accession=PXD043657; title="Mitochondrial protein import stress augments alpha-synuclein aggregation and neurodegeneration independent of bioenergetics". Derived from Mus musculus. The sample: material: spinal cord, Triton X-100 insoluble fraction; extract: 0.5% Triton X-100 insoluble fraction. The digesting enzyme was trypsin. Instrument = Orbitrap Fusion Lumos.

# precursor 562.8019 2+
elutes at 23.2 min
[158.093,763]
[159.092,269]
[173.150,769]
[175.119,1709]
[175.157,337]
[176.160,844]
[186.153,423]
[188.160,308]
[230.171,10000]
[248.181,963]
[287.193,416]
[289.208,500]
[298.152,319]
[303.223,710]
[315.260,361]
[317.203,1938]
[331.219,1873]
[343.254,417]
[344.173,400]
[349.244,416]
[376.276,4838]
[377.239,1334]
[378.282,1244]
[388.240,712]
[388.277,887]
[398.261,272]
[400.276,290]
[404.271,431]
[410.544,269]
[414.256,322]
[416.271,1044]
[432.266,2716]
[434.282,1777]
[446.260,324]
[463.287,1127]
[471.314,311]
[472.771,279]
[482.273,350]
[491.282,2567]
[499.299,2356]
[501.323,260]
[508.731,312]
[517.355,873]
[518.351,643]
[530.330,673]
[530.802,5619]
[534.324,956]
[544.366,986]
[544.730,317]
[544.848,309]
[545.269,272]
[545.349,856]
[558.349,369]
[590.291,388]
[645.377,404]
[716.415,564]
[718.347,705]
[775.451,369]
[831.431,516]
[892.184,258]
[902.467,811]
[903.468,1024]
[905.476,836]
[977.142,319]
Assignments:
* 175.119 = y1
* 343.254 = b1
* 400.276 = b2
* 471.314 = b3
* 558.349 = b4
* 645.377 = b5
* 716.415 = b6
* 158.093 = y1-NH3
* 590.291 = y6-CH4SO
* 718.347 = y8-CH4SO
* 315.260 = a1
* 530.802 = prec-CH4SO(2+)
* 230.171 = intact tag
Putative peptide: [TMT6plex]-LGASSASM[Oxidation]R (fairly confident, 90%)
PTMs: a TMT 6/10/11-plex tag on the N-terminus and oxidation on M8
Elemental formula: C42[13C]4H82N13[15N]O16S
Precursor error: +3.0 ppm
Backbone bonds with an ion: 7 of 8
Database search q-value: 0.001
Order not shown by the fragments: S7-M8